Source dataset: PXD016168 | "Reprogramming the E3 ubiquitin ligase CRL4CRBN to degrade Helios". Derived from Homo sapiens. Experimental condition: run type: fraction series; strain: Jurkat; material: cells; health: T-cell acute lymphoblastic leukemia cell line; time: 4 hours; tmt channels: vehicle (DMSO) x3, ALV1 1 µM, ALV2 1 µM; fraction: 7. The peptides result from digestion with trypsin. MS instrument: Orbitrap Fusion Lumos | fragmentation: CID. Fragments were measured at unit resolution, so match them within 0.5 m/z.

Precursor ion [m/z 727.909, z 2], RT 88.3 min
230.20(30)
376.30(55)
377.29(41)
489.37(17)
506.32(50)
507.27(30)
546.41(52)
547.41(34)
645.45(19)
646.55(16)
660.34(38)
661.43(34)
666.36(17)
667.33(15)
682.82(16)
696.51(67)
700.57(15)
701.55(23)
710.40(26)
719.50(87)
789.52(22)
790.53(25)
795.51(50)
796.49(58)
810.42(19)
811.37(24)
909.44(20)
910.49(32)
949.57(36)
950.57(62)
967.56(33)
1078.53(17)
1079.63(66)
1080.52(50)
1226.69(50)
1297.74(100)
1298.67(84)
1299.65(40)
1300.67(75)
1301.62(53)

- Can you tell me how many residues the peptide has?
  Peptide length = 9 residues.

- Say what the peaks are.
  376.30: y1, 489.37: y2, 546.41: y3, 645.45: y4, 789.52: y6, 949.57: y7, 1078.53: y8, 506.32: b2, 666.36: b3, 810.42: b5, 909.44: b6, 1079.63: b8, 1080.52: b8+i

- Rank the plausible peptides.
  (+229.16)-FEC(+57.02)GSVGLK(+229.16) [99%]

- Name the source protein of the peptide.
  Peptide-N(4)-(N-acetyl-beta-glucosaminyl)asparagine amidase (NGLY1, Q96IV0), residues 555 to 563.